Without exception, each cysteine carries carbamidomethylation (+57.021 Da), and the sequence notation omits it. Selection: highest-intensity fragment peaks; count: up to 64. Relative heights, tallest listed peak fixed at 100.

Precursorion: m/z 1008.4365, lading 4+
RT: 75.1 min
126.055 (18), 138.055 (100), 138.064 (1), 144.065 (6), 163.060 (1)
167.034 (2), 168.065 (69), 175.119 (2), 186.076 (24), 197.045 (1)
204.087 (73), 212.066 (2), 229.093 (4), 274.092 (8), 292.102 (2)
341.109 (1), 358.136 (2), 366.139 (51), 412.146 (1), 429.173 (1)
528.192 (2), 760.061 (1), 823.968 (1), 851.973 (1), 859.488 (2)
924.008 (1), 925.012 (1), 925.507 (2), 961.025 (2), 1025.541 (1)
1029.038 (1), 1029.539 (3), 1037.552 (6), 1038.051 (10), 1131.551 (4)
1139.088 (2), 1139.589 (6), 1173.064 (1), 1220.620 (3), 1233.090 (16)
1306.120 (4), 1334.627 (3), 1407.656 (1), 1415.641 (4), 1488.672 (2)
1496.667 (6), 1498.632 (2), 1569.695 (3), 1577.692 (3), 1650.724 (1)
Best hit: not identified

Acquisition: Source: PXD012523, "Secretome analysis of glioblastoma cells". The sample originates from Homo sapiens. Sample details: strain: LN308 glioblastoma cell line; material: conditioned medium (secretome); medium: serum-free DMEM; extract: ethanol-precipitated proteins, tryptic digest. Proteins were digested with trypsin. Spectra were recorded on Q Exactive using HCD fragmentation.